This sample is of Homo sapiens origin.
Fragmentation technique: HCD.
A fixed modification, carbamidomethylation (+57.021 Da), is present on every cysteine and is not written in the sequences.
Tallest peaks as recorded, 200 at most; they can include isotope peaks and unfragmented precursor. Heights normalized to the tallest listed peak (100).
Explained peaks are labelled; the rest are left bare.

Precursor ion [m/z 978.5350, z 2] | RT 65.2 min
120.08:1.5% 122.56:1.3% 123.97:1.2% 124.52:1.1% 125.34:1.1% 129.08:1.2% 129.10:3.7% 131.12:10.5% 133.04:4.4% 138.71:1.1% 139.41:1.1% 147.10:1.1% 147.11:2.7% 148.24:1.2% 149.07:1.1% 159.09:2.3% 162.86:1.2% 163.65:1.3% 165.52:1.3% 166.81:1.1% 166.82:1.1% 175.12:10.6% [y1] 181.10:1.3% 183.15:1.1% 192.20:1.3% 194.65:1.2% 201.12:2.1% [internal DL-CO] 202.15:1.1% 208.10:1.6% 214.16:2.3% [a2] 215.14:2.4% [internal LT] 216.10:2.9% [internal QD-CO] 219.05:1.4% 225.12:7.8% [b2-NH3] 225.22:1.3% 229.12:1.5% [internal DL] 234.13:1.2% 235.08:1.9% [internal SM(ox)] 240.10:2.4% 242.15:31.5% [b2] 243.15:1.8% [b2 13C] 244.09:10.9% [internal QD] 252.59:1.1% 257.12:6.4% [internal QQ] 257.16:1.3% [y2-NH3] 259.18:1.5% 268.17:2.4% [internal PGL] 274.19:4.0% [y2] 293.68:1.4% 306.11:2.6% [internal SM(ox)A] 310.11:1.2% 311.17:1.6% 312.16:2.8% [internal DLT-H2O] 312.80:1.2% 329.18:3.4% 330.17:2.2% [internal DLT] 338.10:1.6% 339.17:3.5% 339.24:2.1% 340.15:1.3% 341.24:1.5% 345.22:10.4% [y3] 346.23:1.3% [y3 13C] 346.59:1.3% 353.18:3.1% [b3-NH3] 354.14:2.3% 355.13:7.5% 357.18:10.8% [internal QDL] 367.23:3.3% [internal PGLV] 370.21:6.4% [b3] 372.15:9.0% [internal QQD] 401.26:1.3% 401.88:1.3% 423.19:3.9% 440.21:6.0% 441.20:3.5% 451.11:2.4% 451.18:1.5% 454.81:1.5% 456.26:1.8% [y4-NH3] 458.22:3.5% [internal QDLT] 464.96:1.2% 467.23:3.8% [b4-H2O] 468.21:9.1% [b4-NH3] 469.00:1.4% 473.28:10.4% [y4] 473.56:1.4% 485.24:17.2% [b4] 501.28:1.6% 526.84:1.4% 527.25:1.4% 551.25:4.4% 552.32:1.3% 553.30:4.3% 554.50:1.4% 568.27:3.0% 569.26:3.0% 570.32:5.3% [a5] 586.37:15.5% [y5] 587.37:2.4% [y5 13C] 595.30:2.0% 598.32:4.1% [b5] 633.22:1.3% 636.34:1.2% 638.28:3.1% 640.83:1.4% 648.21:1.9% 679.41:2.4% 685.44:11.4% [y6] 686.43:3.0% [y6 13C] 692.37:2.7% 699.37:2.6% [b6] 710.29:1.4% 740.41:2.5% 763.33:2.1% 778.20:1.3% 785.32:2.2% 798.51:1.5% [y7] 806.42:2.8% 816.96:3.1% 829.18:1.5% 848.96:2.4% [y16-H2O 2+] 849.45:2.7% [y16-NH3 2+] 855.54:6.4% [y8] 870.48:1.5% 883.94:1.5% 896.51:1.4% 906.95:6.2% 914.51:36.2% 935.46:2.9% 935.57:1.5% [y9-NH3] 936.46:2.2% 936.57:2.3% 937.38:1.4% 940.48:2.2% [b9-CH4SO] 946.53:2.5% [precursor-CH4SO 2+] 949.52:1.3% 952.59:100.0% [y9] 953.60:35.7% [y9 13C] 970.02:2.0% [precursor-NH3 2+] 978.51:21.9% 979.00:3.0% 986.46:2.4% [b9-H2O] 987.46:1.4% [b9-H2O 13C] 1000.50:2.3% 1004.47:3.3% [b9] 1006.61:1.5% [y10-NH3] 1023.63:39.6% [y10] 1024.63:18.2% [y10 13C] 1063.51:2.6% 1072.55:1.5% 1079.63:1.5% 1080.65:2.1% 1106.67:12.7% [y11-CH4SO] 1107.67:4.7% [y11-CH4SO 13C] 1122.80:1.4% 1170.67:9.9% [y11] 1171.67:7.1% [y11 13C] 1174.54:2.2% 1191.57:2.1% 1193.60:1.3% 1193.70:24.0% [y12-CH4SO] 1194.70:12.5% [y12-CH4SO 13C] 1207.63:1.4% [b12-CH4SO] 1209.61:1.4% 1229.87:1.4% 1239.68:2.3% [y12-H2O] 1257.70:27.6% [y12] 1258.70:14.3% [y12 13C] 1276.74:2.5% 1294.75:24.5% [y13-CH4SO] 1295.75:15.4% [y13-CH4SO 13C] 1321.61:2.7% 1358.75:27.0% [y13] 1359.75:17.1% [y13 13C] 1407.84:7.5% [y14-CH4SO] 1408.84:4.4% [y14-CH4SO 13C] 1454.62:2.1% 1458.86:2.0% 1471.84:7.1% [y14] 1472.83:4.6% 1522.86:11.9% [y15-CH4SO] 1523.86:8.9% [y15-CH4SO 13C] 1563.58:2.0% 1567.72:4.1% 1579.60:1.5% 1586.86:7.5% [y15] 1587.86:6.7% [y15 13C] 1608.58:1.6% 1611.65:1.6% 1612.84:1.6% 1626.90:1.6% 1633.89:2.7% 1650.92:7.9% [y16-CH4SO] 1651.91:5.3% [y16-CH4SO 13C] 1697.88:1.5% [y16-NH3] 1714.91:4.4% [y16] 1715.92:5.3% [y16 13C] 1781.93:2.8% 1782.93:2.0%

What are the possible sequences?
LQQDLTSM(ox)APGLVIQAVR (0.99)

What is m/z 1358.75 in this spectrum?
For m/z 1358.75, the assignment is y13: the last 13 residues (TSMAPGLVIQAVR), charge 1+.